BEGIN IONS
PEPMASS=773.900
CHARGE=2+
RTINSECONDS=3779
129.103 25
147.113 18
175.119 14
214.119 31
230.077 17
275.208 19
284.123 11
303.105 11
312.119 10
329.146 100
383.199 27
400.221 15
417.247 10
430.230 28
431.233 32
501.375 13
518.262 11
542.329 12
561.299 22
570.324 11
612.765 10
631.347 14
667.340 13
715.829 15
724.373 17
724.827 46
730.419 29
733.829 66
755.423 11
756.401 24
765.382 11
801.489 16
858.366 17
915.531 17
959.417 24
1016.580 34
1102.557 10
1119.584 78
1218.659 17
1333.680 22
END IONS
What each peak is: y(1)-H2O (129.103), y(1) (147.113), b(2) (214.119), int(ND) (230.077), y(2) (275.208), b(3)-NH3 (312.119), b(3) (329.146), y(4) (501.375), y(12)^2+ (667.340), y(13)^2+ (724.373), precursor-NH3^2+ (765.382), y(7) (801.489), y(8) (915.531), y(9) (1016.580), y(10)-NH3 (1102.557), y(10) (1119.584), y(11) (1218.659), y(12) (1333.680)
Candidate peptides:
1. VNDVCTNGQDLIKK [0.99]
Mods: none
Chemical formula: C64H111N19O23S
Intensity explained: 50%
Bonds covered: 10 of 13
Protein match: Spectrin alpha chain, non-erythrocytic 1 (SPTAN1, Q13813)
Location: 1926-1939
Taxon: Homo sapiens
Stretches of unproven order: G8-D10

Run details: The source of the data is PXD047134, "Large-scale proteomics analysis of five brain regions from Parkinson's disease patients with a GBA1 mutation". The sample comes from Homo sapiens. Enzyme used for proteolysis: trypsin. Acquisition: HCD on Q Exactive HF.